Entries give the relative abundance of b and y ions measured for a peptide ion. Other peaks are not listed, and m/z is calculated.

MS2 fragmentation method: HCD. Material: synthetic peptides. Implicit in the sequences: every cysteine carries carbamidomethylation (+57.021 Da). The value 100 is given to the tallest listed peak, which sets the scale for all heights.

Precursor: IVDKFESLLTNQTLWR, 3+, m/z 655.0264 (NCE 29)
175.119 25 y1+
213.160 22 b2+
328.187 4 b3+
352.198 2 y5++
361.198 34 y2+
409.219 5 y6++
410.216 5 b7++
456.282 5 b4+
459.743 10 y7++
466.758 6 b8++
474.282 31 y3+
516.285 4 y8++
523.300 1 b9++
573.824 8 b10++
575.330 70 y4+
603.350 7 b5+
630.845 3 b11++
694.875 5 b12++
703.389 50 y5+
732.393 10 b6+
817.432 70 y6+
818.446 31 y13++
819.425 36 b7+
875.960 7 y14++
918.479 100 y7+
925.494 4 y15++
932.509 74 b8+
1031.563 17 y8+
1045.593 20 b9+
1144.647 2 y9+
1146.641 5 b10+
1231.679 3 y10+
1260.683 2 b11+
1360.722 2 y11+

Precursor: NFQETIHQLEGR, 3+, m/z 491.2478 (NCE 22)
232.140 3 y2+
262.119 21 b2+
361.183 3 y3+
370.196 7 y6++
390.177 5 b3+
426.738 5 y7++
477.262 13 y8++
519.220 1 b4+
541.783 41 y9++
602.326 4 y5+
605.812 100 y10++
679.347 13 y11++
739.385 4 y6+
953.516 1 y8+

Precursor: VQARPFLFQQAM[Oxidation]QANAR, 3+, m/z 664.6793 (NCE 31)
175.119 29 y1+
228.134 30 b2+
246.156 12 y2+
299.171 6 b3+
350.200 8 b6++
353.669 8 y6++
360.199 27 y3+
406.742 17 b7++
431.236 44 y4+
455.272 25 b4+
480.277 16 b8++
544.306 16 b9++
559.295 59 y5+
608.335 15 b10++
643.854 13 b11++
647.322 8 y11++
699.394 38 b6+
706.330 50 y6+
717.372 3 b12++
777.367 58 y7+
812.478 100 b7+
882.952 12 y15++
905.426 31 y8+
959.546 68 b8+
1033.484 11 y9+
1087.605 41 b9+
1180.553 4 y10+
1215.663 9 b10+
1286.700 6 b11+

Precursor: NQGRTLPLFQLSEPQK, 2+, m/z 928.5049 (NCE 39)
147.113 17 y1+
243.109 9 b2+
275.171 23 y2+
372.224 100 y3+
440.754 10 b8++
456.231 14 b4+
514.288 12 b9++
557.279 10 b5+
578.317 6 b10++
588.299 7 y5+
670.363 36 b6+
767.416 4 b7+
829.441 5 y7+
880.500 45 b8+
1027.568 37 b9+
1155.627 23 b10+
1186.647 6 y10+
1268.711 5 b11+
1484.786 32 b13+

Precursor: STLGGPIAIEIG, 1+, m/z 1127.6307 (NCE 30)
189.087 6 b2+
189.123 6 y2+
359.193 11 b4+
416.214 32 b5+
513.267 23 b6+
626.351 56 b7+
697.388 100 b8+
712.424 14 y7+
810.472 44 b9+
939.515 58 b10+

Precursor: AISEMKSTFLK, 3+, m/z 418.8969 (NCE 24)
147.113 7 y1+
185.128 8 b2+
260.197 3 y2+
427.744 11 y7++
492.265 3 y8++
508.313 1 y4+
535.781 100 y9++
592.323 14 y10++
595.345 8 y5+
723.440 6 y6+
854.480 7 y7+

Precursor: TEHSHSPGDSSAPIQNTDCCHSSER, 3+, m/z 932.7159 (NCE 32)
175.119 18 y1+
368.156 20 b3+
391.194 21 y3+
455.188 17 b4+
468.177 22 y7++
474.694 8 b9++
478.226 37 y4+
518.210 14 b10++
561.726 13 b11++
592.247 18 b5+
597.245 40 b12++
615.284 20 y5+
633.235 16 y10++
645.771 24 b13++
679.279 67 b6+
697.265 16 y11++
702.313 10 b14++
775.315 14 y6+
776.332 15 b7+
802.333 100 y13++
924.884 12 y16++
935.346 43 y7+
948.381 25 b9+
1010.908 8 y18++
1035.413 10 b10+
1050.373 54 y8+
1059.434 52 y19++
1102.950 18 y20++
1122.445 8 b11+
1151.420 34 y9+
1171.480 17 y21++
1193.482 75 b12+
1265.463 75 y10+
1393.522 32 y11+
1403.619 11 b14+
1506.606 9 y12+
1603.659 31 y13+

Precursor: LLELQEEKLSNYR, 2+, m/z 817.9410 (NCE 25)
175.119 12 y1+
227.175 40 b2+
338.182 4 y2+
356.218 59 b3+
452.225 10 y3+
469.302 17 b4+
539.257 48 y4+
583.794 16 y9++
597.361 9 b5+
640.336 78 y10++
652.341 50 y5+
704.857 100 y11++
726.403 8 b6+
761.399 43 y12++
780.436 34 y6+
855.446 13 b7+
909.479 44 y7+
983.541 9 b8+
1038.521 67 y8+
1096.625 25 b9+
1166.580 57 y9+
1183.657 4 b10+
1279.664 23 y10+
1408.707 17 y11+

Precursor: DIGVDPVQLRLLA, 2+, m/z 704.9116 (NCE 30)
203.139 4 y2+
229.118 36 b2+
286.140 68 b3+
385.208 13 b4+
455.298 21 y8++
472.324 10 y4+
500.235 8 b5+
512.811 5 y9++
585.408 9 y5+
603.846 1 b11++
696.356 1 b7+
713.467 16 y6+
812.535 5 y7+
909.588 100 y8+
937.499 1 b9+
1024.615 61 y9+
1093.600 3 b10+
1123.683 5 y10+
1180.705 21 y11+
1206.684 3 b11+

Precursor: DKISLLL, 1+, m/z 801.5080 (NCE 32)
244.129 61 b2+
245.186 24 y2+
357.213 79 b3+
444.245 63 b4+
445.302 5 y4+
557.329 100 b5+
670.413 80 b6+
686.481 5 y6+

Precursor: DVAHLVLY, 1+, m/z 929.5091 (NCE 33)
215.103 2 b2+
286.140 2 b3+
295.165 2 y2+
423.199 100 b4+
536.283 99 b5+
635.351 61 b6+
644.377 6 y5+
715.414 2 y6+
748.435 17 b7+

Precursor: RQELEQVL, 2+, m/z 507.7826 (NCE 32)
132.102 19 y1+
231.170 12 y2+
264.150 2 b4++
285.167 3 b2+
328.672 10 b5++
392.701 1 b6++
414.210 15 b3+
527.294 26 b4+
656.336 58 b5+
784.395 100 b6+
883.463 17 b7+